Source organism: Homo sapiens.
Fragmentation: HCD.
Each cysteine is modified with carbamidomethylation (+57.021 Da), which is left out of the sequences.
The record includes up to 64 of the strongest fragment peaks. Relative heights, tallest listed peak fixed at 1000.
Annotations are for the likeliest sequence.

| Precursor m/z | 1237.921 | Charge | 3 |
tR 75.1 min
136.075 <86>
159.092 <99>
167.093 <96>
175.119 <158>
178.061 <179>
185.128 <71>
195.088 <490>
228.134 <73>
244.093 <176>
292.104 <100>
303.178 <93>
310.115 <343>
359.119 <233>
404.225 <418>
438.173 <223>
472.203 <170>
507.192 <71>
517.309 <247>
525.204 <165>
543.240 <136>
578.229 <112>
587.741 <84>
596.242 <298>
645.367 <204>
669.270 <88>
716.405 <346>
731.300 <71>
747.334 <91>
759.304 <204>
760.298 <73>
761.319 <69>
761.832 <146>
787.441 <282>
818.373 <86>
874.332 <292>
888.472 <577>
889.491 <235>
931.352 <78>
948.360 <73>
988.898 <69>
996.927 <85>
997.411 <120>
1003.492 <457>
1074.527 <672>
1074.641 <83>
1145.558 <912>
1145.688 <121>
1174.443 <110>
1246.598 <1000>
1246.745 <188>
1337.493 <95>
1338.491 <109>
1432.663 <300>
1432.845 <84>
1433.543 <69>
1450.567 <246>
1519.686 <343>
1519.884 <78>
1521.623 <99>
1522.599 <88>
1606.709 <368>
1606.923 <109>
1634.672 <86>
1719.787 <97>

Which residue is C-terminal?
That is arginine (R).

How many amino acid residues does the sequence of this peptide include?
34 amino acid residues.

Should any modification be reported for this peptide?
No, there is none to report.

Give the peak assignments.
Imm-Y at 136.075 | Imm-W at 159.092 | a2+ at 167.093 | y1+ at 175.119 | internal IA at 185.128 | b2+ at 195.088 | internal LN at 228.134 | internal DQ at 244.093 | b3-H2O+ at 292.104 | y2+ at 303.178 | b3+ at 310.115 | internal NED at 359.119 | y3+ at 404.225 | b4+ at 438.173 | internal LNED at 472.203 | b5-H2O+ at 507.192 | y4+ at 517.309 | b5+ at 525.204 | b6-H2O+ at 578.229 | b11++ at 587.741 | b6+ at 596.242 | y5+ at 645.367 | b12++ at 669.270 | y6+ at 716.405 | b7+ at 759.304 | y7+ at 787.441 | b8+ at 874.332 | b9+ at 931.352 | b18++ at 996.927

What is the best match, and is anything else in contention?
- GHDQSAYDGKDYIALNEDLSSWTAADTAAQITQR	probable, 90%